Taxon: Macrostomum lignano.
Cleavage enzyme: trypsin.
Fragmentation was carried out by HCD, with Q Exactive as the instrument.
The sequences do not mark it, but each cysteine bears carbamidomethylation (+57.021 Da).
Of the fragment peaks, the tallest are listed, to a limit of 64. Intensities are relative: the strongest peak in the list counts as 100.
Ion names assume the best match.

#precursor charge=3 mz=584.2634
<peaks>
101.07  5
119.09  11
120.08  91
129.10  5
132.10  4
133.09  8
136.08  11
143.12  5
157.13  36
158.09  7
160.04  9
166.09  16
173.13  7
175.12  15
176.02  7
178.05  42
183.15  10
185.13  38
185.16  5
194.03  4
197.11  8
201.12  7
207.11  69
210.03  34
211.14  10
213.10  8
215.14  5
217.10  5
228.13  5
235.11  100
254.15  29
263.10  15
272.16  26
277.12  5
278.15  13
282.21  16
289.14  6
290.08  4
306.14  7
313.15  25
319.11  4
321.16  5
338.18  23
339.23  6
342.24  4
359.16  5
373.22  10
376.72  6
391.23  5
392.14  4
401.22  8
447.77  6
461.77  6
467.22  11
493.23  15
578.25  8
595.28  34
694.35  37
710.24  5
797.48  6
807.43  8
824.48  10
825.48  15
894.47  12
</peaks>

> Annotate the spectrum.
101.07	Imm-Q
120.08	Imm-F
136.08	Imm-Y
158.09	y1-NH3
175.12	y1
235.11	a2
263.10	b2
289.14	y4-H2O(2+)
306.14	int SAF
319.11	int CSA
321.16	y2-NH3
338.18	y2
392.14	b3
467.22	y3
578.25	prec-H2O(3+)
595.28	y4
694.35	y5
710.24	b6
807.43	y6
894.47	y7

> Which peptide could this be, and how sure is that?
DFECSAFSIVQEYR
Confidence: 99%
Competing matches: n/a

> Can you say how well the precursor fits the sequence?
Theoretical m/z 584.2629; mass error +0.9 ppm.

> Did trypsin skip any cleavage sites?
No.

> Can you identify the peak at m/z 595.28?
The annotation at m/z 595.28 is y4, which stands for the last 4 residues (QEYR), charge 1+.